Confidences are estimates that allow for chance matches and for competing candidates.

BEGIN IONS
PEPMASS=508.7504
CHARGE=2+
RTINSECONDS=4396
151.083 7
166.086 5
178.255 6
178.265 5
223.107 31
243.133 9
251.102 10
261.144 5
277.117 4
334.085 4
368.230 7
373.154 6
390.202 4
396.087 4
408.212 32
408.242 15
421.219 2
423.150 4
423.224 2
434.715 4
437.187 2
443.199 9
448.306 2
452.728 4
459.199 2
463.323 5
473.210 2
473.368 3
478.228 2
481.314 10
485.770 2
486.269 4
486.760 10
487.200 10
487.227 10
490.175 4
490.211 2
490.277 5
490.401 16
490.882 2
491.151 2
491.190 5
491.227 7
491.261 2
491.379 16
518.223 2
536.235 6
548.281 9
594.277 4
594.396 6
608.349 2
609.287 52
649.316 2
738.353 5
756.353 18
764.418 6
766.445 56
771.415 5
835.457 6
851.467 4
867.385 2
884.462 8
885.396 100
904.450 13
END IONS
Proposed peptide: IPPDGEFEL
Posterior probability: 99%
Calculated mass: 1015.4862 Da | Error: +0.0 ppm | Intensity explained: 39% | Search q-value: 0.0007 | Precursor neutral mass: 1015.486 Da | Residues the ladder does not order: I1-D4, G5-E6
Ion assignments: {"885.396": "b(8)", "609.287": "b(6)", "408.212": "y(3)", "756.353": "b(7)", "243.133": "y(2)-H2O", "738.353": "b(7)-H2O", "261.144": "y(2)", "390.202": "y(3)-H2O", "594.277": "y(5)", "423.224": "b(4)", "867.385": "b(8)-H2O"}
Likely also present: SYGDILHVI, charge 2, m/z 508.77; its peaks: b(2) 251.102, y(3) 368.230, b(4) 423.150, y(4) 481.314, b(5) 536.235, y(5) 594.396, b(6) 649.316, y(7) 766.445

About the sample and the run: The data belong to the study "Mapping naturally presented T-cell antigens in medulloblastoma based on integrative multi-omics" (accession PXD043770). The sample material stems from Homo sapiens. The sample: material: brain tumor tissue; clinical group: medulloblastoma; extract: HLA class I immunoprecipitation (W6/32). The experiment did not involve protease digestion of the sample. Acquisition details: instrument Orbitrap Fusion Lumos, fragmentation CID.